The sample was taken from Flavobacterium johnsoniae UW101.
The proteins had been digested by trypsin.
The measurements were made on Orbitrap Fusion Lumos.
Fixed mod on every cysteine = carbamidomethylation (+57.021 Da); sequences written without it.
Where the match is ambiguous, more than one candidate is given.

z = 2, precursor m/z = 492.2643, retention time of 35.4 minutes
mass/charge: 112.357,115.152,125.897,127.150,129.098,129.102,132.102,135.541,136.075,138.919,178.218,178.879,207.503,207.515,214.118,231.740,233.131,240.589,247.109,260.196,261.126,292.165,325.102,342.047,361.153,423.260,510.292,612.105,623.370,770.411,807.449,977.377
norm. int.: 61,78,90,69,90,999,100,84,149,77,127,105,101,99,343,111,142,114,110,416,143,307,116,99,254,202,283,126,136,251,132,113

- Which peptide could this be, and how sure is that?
    GGVM[+15.9949]ISYKL [almost certain, 99%]

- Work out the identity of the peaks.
  y2 (260.20), b3 (214.12), y4 (510.29), b4 (361.15), y6 (770.41), y3 (423.26), immonium Y (136.08), y5 (623.37), y1 (132.10)

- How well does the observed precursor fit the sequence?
  theoretical_mz=492.2652; error=-1.7 ppm.